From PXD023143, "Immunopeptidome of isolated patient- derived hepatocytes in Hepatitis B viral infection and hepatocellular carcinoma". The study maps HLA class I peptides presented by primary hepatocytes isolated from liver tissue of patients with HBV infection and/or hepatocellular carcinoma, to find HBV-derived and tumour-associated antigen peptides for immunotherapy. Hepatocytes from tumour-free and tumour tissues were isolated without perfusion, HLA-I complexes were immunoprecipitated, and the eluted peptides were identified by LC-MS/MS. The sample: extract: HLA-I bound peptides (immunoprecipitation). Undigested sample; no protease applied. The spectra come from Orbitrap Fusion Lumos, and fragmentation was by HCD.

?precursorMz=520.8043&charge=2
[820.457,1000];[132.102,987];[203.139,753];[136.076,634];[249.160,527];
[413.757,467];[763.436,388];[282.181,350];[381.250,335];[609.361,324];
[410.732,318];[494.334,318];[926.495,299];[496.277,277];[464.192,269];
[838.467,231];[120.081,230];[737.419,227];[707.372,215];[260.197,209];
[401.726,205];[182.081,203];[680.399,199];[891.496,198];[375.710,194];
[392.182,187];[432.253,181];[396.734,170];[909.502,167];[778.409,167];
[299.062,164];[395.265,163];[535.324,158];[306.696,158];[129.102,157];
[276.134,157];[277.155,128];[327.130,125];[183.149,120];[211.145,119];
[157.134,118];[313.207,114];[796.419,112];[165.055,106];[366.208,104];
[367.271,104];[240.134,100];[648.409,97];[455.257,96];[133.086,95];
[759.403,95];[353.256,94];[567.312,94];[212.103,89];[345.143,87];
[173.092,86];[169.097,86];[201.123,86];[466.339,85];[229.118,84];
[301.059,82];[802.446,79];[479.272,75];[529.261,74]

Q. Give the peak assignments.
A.
- 132.102: y1 +L
- 203.139: y2 +A
- 211.145: b2 +LP
- 282.181: b3 +A
- 395.265: b4 +L
- 494.334: b5 +V
- 609.361: b6 +D
- 680.399: b7 +A
- 737.419: b8 +G
- 838.467: b9 +T
- 909.502: b10 +A
- 529.261: y6-H2O
- 820.457: b9-H2O
- 891.496: b10-H2O
- 183.149: a2
- 367.271: a4
- 466.339: a5
- 345.143: internal DAGT
- 381.250: internal PALV
- 496.277: internal PALVD
- 567.312: internal PALVDA

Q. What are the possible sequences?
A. LPALVDAGTAL
Estimated confidence: confident
Could also be: none

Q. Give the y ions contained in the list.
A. y1 and y2.